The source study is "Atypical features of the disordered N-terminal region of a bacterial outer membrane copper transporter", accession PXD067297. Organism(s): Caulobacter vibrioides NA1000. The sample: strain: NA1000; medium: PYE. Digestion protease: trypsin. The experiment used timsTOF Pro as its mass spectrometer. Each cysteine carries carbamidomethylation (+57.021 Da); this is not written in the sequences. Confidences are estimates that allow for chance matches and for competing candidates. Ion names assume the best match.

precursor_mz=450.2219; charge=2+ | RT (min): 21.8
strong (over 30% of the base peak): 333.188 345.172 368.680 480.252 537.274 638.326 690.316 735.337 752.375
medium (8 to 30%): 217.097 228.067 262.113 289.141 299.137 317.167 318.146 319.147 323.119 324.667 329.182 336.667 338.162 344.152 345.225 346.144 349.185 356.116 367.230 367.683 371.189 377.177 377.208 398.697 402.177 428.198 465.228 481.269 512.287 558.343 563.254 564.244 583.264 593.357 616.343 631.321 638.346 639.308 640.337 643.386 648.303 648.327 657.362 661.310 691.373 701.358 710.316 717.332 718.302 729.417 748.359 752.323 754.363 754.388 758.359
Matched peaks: 333.188: y3 +ASR; 480.252: y4 +F; 537.274: y5 +G; 638.326: y6 +T; 752.375: y7 +N; 262.113: b2 +FN; 735.337: y7-NH3; 367.683: y7-H2O 2+; 346.144: b3-NH3; 402.177: b4-H2O
Candidate peptides:
1. FNTGFASR (0.99)
Monoisotopic mass: 898.4297 Da; Precursor error: -0.5 ppm; Matched intensity: 37%; Backbone bonds with an ion: 5 of 7; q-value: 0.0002; Order not fixed by the main ion series: A6-R8